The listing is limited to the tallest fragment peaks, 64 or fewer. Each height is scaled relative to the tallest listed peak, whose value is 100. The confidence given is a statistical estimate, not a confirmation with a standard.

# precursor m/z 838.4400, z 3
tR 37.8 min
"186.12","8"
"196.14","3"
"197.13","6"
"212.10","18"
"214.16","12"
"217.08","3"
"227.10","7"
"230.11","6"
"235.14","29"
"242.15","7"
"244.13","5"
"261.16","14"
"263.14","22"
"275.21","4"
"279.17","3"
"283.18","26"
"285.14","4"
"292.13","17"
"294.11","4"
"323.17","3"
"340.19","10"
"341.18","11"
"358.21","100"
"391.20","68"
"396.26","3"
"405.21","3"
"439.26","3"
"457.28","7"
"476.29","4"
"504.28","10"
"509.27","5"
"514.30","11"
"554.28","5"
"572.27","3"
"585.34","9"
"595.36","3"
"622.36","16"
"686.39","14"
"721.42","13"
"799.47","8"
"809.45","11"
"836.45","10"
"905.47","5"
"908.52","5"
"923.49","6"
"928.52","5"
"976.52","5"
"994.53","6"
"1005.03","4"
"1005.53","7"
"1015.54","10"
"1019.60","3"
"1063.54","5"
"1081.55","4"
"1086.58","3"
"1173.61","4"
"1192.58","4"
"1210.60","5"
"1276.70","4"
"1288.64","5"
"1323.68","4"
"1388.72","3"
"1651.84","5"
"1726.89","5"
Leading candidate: VYQIPGKPEIVDSASELTAGVPNK at M+1
Certainty: 90%
Alternatives: none
Explained intensity: 79% | Protein: Advanced glycosylation end product-specific receptor (AGER, Q15109) | Position in protein: 117-140 | Neutral mass: 2512.298 Da (M+1 peak) | Order not shown by the fragments: V1-Y2, P5-K7, P8-V11, N23-K24
Fragment ions: 186.12 is int. GK, 197.13 is int. VP, 212.10 is int. PN, 214.16 is int. QI-CO, 217.08 is int. SE, 227.10 is int. PE, 230.11 is int. TAG, 235.14 is a_2, 242.15 is int. QI, 244.13 is y_2-NH3, 261.16 is y_2, 263.14 is b_2, 283.18 is int. PGK, 292.13 is int. YQ, 341.18 is y_3-NH3, 358.21 is y_3, 391.20 is b_3, 396.26 is int. IPGK, 405.21 is int. YQI, 457.28 is y_4, 476.29 is a_4, 504.28 is b_4, 509.27 is int. PGKPE, 514.30 is y_5, 554.28 is int. PEIVD, 585.34 is y_6, 622.36 is int. PGKPEI, 686.39 is y_7, 799.47 is y_8, 905.47 is b_17-NH3 2+, 928.52 is y_9, 1005.03 is y_20 2+, 1005.53 is y_20 2+ 13C, 1015.54 is y_10, 1086.58 is y_11, 1173.61 is y_12, 1288.64 is y_13, 1726.89 is y_17

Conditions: This sample is of Homo sapiens origin. Experimental condition: material: lung tissue; clinical group: adjacent non-tumor lung; method: label-free LC-MS/MS, Q Exactive, basic reversed-phase fractionation; fraction: bRPLC fraction 01. The peptides result from digestion with trypsin. MS/MS fragmentation: HCD.